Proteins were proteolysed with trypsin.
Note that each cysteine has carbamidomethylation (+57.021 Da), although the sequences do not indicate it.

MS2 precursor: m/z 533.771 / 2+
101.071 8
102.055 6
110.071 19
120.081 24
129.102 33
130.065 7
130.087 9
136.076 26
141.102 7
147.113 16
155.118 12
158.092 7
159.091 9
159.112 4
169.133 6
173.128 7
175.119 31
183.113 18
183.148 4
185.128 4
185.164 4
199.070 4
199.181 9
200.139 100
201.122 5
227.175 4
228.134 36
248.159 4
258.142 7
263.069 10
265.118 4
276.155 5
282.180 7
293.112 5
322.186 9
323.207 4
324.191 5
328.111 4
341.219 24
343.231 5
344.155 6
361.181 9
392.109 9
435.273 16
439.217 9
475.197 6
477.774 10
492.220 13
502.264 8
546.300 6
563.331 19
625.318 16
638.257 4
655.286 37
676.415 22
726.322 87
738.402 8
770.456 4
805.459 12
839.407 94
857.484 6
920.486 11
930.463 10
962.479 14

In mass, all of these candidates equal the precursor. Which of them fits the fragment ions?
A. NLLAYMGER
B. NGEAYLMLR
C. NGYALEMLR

Option A. b and y ions that find a matching peak: 8 for A, 1 for B and 1 for C.

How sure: confident
Peak identities: 102.06 = imm(E); 136.08 = imm(Y); 158.09 = y1-NH3; 175.12 = y1; 185.13 = int LA; 199.18 = int LL-CO; 200.14 = a2; 227.18 = int LL; 228.13 = b2; 323.21 = b3-H2O; 324.19 = b3-NH3; 341.22 = b3; 344.16 = y3-NH3; 361.18 = y3; 475.20 = y4-NH3; 492.22 = y4; 638.26 = y5-NH3; 655.29 = y5; 726.32 = y6; 839.41 = y7